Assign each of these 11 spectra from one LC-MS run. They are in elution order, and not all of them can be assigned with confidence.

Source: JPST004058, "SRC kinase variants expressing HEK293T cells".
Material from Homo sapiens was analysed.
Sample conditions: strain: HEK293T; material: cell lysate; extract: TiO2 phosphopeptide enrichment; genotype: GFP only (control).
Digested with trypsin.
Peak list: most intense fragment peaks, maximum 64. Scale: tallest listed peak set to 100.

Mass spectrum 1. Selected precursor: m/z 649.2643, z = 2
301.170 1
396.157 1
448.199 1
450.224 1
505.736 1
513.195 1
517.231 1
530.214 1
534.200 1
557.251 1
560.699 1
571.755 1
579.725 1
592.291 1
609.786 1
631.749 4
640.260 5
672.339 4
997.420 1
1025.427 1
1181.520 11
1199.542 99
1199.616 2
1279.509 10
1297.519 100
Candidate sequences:
- NGESAS[+79.9663]PERDR | likely
- NGES[+79.9663]ASPERDR | unlikely
The site of the modification is ambiguous.
Identified fragments under the best match: y8-H3PO4++ (450.22); precursor-H2O++ (640.26); y5+ (672.34); y8+ (997.42); b10-H3PO4+ (1025.43); precursor+ (1297.52)

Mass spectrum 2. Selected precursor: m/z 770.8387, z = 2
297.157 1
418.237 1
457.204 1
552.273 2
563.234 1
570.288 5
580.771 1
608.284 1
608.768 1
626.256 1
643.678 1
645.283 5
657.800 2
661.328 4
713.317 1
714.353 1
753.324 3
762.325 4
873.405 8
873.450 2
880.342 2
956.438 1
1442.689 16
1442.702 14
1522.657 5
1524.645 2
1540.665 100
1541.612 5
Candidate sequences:
- INSTAT[+79.9663]PDQDRDK | probable
Identified fragments: b3-H2O+ (297.16); y3+ (418.24); y9++ (563.23); b6-H3PO4+ (570.29); y11-H3PO4++ (608.28); y5+ (661.33); precursor-NH3++ (762.33); y7+ (873.41); b8+ (880.34); y8-H3PO4+ (956.44); precursor+ (1540.67)

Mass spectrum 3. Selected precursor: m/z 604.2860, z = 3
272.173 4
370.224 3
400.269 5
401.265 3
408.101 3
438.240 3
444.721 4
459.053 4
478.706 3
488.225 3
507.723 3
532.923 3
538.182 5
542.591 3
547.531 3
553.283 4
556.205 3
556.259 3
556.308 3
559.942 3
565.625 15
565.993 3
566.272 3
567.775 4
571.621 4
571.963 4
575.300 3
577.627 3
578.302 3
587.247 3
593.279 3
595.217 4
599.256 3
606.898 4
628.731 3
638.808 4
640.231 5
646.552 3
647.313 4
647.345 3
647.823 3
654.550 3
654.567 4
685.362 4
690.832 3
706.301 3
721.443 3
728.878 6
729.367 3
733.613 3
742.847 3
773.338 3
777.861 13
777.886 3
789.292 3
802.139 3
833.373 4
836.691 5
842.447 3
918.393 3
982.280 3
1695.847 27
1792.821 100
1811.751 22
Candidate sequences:
- QQSSSSKGDS[+79.9663]PELKPR | likely
- QQSSSS[+79.9663]KGDSPELKPR | unlikely
The site of the modification is ambiguous.
Identified fragments under the best match: y2+ (272.17); y6++ (370.22); y3+ (400.27); y7-H2O++ (444.72); precursor-H3PO4+++ (571.62); b6-H2O+ (587.25); y11-NH3++ (638.81); y11++ (647.31); y13-H3PO4++ (685.36); y12++ (690.83); b13++ (706.30); y6-H2O+ (721.44); y14-H3PO4++ (728.88); b8-NH3+ (773.34); y14++ (777.86); y15-NH3++ (833.37)

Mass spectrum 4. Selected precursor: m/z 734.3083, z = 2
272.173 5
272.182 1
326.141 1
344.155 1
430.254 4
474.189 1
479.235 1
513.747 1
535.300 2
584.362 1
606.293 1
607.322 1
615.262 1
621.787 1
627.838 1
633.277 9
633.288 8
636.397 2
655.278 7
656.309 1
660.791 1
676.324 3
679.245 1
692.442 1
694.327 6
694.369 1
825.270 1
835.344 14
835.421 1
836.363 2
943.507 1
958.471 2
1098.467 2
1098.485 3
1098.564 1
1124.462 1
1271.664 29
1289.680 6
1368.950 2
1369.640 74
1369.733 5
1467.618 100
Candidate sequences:
- SAGAGS[+79.9663]PARPPS[+79.9663]PR | probable
Identified fragments: y2+ (272.17); b5-H2O+ (326.14); b5+ (344.16); y8-H3PO4++ (430.25); y8++ (479.24); y9-H3PO4++ (513.75); y5-H3PO4+ (535.30); y12-H3PO4++ (606.29); y5-H2O+ (615.26); y5+ (633.28); y12++ (655.28); b8+ (679.25); b9+ (835.34); b12-H3PO4+ (1098.47); y9+ (1124.46); precursor+ (1467.62)

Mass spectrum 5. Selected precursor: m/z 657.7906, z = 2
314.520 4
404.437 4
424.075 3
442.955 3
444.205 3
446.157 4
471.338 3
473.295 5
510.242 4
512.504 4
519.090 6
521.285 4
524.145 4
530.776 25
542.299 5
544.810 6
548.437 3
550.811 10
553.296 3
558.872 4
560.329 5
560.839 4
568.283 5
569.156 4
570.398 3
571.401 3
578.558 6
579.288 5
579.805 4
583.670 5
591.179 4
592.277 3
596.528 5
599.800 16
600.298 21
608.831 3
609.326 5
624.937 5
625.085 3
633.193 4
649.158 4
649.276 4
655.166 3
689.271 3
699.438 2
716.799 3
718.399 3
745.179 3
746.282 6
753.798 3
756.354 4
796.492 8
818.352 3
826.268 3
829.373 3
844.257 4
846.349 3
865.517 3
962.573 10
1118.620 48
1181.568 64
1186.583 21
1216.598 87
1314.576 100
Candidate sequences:
- S[+79.9663]SPS[+79.9663]PEVVKPK | possible
- SS[+79.9663]PS[+79.9663]PEVVKPK | possible
The site of the modification is ambiguous.
Identified fragments under the best match: y4+ (471.34); b4+ (519.09); y9++ (530.78); y5+ (570.40); precursor-NH3++ (649.28); y6+ (699.44); b6+ (745.18); b7-H3PO4+ (746.28); y7+ (796.49); b7+ (844.26); y8-H3PO4+ (865.52); y9-H3PO4+ (962.57); precursor+ (1314.58)

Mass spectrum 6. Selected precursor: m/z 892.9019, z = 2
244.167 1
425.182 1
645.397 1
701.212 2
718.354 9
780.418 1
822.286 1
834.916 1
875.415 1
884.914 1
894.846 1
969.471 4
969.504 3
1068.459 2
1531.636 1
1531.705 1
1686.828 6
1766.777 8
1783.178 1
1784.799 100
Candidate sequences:
- RPGNSTVTSS[+79.9663]PPVT[+79.9663]PK | possible
- RPGNS[+79.9663]TVTSSPPVT[+79.9663]PK | unlikely
- RPGNST[+79.9663]VTSSPPVT[+79.9663]PK | unlikely
- RPGNSTVTS[+79.9663]SPPVT[+79.9663]PK | unlikely
The site of the modification is ambiguous.
Identified fragments under the best match: y2+ (244.17); y3+ (425.18); y6+ (718.35); b10-H3PO4+ (969.47); y14+ (1531.64); precursor+ (1784.80)

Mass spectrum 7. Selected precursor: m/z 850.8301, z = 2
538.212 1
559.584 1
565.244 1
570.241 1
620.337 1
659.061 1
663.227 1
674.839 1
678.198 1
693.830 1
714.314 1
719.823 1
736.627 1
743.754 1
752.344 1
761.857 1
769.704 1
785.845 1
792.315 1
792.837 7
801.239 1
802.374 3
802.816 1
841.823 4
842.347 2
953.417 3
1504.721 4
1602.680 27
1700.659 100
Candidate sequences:
- AS[+79.9663]S[+79.9663]RVSGSFPEDSSK | unlikely
- AS[+79.9663]SRVS[+79.9663]GSFPEDSSK | unlikely
- ASS[+79.9663]RVS[+79.9663]GSFPEDSSK | unlikely
The site of the modification is ambiguous.
Identified fragments under the best match: y5+ (565.24); precursor-H2O++ (841.82); y9+ (953.42); precursor+ (1700.66)

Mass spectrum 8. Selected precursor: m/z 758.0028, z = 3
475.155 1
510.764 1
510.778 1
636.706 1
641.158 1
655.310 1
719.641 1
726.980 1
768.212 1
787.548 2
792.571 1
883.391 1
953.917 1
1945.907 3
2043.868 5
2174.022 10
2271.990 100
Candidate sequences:
- VEHGSGLTRT[+79.9663]PSSEEIS[+79.9663]PTK | unlikely
- VEHGS[+79.9663]GLTRTPSSEEIS[+79.9663]PTK | unlikely
- VEHGSGLT[+79.9663]RTPSSEEIS[+79.9663]PTK | unlikely
The site of the modification is ambiguous.
Identified fragments under the best match: b10-H3PO4++ (510.76); y7+ (883.39); y17++ (953.92); y18-H3PO4+ (1945.91); y18+ (2043.87); precursor+ (2271.99)

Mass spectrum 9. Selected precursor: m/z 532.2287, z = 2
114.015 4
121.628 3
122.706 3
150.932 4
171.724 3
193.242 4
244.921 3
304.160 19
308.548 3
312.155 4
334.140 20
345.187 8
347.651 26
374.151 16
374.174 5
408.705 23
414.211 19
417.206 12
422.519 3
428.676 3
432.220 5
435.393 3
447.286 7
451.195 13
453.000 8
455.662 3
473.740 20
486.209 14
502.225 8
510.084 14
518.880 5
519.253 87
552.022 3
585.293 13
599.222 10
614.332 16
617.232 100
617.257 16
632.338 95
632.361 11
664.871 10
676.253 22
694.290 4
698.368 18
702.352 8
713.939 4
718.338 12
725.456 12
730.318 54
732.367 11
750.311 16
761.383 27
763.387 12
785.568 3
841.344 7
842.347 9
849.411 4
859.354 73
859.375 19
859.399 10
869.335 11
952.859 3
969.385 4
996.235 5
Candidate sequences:
- GFELSSS[+79.9663]TR | possible
- GFELSSST[+79.9663]R | unlikely
The site of the modification is ambiguous.
Identified fragments under the best match: b3+ (334.14); y3-H3PO4+ (345.19); y4-H3PO4+ (432.22); y5-H3PO4+ (519.25); y5-H2O+ (599.22); y5+ (617.23); y6-H3PO4+ (632.34); y6+ (730.32); y7-H3PO4+ (761.38); y7-H2O+ (841.34); y7+ (859.35)

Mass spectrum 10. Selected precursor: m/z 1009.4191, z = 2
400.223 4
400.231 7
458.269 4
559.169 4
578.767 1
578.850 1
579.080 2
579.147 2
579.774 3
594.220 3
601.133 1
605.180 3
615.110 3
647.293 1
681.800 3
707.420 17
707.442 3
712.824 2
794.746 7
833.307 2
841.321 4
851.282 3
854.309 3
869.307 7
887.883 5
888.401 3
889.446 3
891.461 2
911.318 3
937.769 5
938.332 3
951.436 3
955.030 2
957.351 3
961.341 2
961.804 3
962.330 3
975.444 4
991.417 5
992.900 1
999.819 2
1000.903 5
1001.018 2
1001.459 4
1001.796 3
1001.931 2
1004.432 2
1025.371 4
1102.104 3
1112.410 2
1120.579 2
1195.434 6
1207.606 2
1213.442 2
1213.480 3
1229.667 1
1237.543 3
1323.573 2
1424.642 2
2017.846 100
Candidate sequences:
- EDFDSTSSSSST[+79.9663]PPLQPR | unlikely
- EDFDSTSSSS[+79.9663]STPPLQPR | unlikely
- EDFDSTSSSSS[+79.9663]TPPLQPR | unlikely
- EDFDSTSSS[+79.9663]SSTPPLQPR | unlikely
The site of the modification is ambiguous.
Identified fragments under the best match: y3+ (400.23); y6+ (707.42); y13++ (712.82); a8+ (841.32); b8+ (869.31); b9-H2O+ (938.33); precursor-NH3++ (1000.90); b10-H2O+ (1025.37); b11-H2O+ (1112.41); b12-H3PO4+ (1213.44); y13+ (1424.64); precursor+ (2017.85)

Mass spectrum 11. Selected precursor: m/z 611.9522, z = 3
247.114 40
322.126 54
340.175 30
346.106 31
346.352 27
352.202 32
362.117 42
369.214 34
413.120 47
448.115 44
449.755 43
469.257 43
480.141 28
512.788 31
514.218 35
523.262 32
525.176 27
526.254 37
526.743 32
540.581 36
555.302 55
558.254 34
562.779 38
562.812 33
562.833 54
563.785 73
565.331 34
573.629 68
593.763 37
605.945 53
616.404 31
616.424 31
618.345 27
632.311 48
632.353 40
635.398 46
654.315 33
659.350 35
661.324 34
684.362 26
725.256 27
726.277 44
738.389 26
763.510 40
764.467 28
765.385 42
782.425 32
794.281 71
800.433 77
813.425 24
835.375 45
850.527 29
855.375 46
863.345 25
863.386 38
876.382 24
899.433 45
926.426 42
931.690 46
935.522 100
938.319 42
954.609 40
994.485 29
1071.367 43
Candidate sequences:
- RNS[+79.9663]SEASSGDFLDLKK | possible
- RNSS[+79.9663]EASSGDFLDLKK | possible
The site of the modification is ambiguous.
Identified fragments under the best match: b3-H3PO4+ (340.18); b4+ (525.18); y10++ (555.30); precursor-H2O+++ (605.95); y5+ (616.40); b6+ (725.26); b7-H2O+ (794.28); b15-H2O++ (835.38); y8+ (935.52); b9-H2O+ (938.32); b10+ (1071.37)